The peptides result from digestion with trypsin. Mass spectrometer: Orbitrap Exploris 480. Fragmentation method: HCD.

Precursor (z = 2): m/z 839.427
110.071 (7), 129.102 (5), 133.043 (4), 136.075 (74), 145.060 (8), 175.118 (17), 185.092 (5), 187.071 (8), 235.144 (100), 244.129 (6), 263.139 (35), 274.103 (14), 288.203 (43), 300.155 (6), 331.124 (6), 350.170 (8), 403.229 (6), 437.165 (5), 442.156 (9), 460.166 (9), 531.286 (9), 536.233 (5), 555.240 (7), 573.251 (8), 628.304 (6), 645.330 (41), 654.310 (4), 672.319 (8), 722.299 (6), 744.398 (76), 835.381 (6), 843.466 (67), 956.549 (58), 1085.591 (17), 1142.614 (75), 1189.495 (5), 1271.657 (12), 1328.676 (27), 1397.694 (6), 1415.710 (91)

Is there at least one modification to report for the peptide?
No reportable modification.

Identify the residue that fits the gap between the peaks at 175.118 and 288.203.
The spacing of 113.085 matches leucine or isoleucine (L/I), whose residue mass is 113.084.

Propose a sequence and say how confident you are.
1. YVSGEGELVVNQDIR	almost certain

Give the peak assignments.
immonium Y at 136.075, int SG at 145.060, y1 at 175.118, int GE at 187.071, a2 at 235.144, int VSG at 244.129, b2 at 263.139, int SGE at 274.103, y2 at 288.203, int GEL at 300.155, int SGEG at 331.124, b3 at 350.170, y3 at 403.229, y4 at 531.286, b5 at 536.233, y5-NH3 at 628.304, y5 at 645.330, b7 at 722.299, y6 at 744.398, b8 at 835.381, y7 at 843.466, y8 at 956.549, y9 at 1085.591, y10 at 1142.614, y11 at 1271.657, y12 at 1328.676, y13-H2O at 1397.694, y13 at 1415.710

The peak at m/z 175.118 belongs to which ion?
The m/z 175.118 peak is y1, meaning the last residue (R), charge 1+.

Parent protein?
Short-chain dehydrogenase reductase (A4US35, Brassica napus), residues 238 to 252 (shared; other genes: 3).

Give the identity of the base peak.
The ion a2 gives the peak at m/z 235.144; it corresponds to the first 2 residues (YV), charge 1+, minus CO.